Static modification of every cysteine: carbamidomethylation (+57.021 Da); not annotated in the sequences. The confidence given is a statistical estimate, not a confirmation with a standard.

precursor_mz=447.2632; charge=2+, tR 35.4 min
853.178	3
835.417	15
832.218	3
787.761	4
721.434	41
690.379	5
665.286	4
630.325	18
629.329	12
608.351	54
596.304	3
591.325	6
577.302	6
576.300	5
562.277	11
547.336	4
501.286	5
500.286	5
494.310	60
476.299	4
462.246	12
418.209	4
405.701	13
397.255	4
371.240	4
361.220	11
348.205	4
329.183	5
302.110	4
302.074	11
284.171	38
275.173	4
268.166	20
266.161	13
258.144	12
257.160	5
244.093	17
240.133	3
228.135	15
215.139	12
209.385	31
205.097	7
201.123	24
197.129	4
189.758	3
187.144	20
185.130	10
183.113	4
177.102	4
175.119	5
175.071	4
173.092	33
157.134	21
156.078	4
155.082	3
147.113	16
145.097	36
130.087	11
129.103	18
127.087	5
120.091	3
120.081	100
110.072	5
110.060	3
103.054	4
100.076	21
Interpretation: ATINPLHK
Posterior probability: 0.99
Modifications: none
Chemical formula: C40H68N12O11
Error: -1.3 ppm
Matched intensity: 45%
Bonds covered: 6 of 7
Protein: Pyridine nucleotide-disulfide oxidoreductase (BSQ49_09190, A0A3Q8CKN7)
Position in protein: 87-94
Protein's organism: Liquorilactobacillus hordei
Observed mass: 892.512 Da
Stretches of unproven order: A1-T2
Labelled peaks: 110.072 = Imm-H; 129.103 = y1-18; 130.087 = y1-17; 145.097 = a2; 147.113 = y1; 155.082 = b2-18; 173.092 = b2; 266.161 = y2-18; 268.166 = b3-18; 284.171 = y2; 329.183 = internal-TIN; 348.205 = internal-PLH; 361.220 = y6^2+; 397.255 = y3; 462.246 = internal-NPLH; 476.299 = y4-18; 494.310 = y4; 591.325 = y5-17; 608.351 = y5; 721.434 = y6

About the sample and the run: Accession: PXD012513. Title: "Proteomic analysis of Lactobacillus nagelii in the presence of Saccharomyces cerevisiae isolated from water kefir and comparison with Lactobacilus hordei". Sample details: organism: Liquorilactobacillus hordei; strain: TMW 1.1822; material: whole culture cells; treatment: none (single culture); time: 10 hour; medium: water kefir medium. Enzyme: trypsin. Fragmentation was carried out by HCD, with Q Exactive HF as the instrument.